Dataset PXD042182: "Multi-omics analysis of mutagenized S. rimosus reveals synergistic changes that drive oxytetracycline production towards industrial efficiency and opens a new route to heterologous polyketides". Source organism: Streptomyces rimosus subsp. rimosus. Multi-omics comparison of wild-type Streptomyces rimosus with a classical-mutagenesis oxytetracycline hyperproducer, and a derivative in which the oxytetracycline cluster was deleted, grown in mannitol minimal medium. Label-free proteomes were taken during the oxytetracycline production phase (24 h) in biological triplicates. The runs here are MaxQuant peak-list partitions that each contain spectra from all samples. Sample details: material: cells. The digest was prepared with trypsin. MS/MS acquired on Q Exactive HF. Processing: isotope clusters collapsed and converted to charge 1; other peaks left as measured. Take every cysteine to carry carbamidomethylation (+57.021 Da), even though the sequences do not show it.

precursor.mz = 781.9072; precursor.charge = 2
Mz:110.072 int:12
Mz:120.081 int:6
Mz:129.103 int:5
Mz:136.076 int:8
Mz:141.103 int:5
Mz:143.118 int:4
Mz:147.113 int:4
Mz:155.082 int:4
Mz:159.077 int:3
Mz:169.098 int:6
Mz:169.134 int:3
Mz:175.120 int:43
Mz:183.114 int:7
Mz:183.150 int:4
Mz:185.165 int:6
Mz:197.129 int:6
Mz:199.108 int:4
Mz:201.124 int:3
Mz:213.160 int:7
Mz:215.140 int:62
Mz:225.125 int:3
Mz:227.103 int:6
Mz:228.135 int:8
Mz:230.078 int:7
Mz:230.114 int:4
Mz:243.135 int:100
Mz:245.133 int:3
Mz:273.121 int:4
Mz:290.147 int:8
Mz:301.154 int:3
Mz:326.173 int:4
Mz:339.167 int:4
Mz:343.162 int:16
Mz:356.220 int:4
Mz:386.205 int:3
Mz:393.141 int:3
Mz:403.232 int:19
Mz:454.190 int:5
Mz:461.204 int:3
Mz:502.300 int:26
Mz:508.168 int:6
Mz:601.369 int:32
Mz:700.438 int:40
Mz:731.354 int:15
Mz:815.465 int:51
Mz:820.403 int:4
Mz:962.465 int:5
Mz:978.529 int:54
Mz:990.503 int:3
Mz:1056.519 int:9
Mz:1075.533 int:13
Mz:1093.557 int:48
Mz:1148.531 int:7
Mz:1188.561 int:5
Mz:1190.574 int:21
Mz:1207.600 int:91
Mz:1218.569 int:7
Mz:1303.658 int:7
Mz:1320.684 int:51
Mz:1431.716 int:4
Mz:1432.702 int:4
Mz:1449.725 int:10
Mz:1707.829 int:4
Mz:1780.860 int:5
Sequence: IEINDYDVVVLDR 99%
Mods: none
Theoretical neutral mass: 1561.7988 Da
Mass error: +0.7 ppm
Bonds covered: 12 of 12
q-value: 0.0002
Source protein: Transcriptional regulatory protein TcrA (tcrA1, A0ABY3YWN1)
Location: 40-52
Order taken from the database: none
Peak assignments:
y1+ 175.120
y2+ 290.147
y3+ 403.232
y4+ 502.300
y5+ 601.369
y6+ 700.438
y7+ 815.465
y8+ 978.529
y9+ 1093.557
y10+ 1207.600
y11+ 1320.684
y12+ 1449.725
b2+ 243.135
b3+ 356.220
y2-NH3+ 273.121
y3-NH3+ 386.205
y10-NH3+ 1190.574
y11-NH3+ 1303.658
y12-H2O+ 1431.716
y12-NH3+ 1432.702
b2-H2O+ 225.125
a2+ 215.140
int VL-CO 185.165
int VL 213.160
int IN 228.135
int ND 230.078
int IND 343.162
int NDY 393.141
int NDYD 508.168
immonium Y 136.076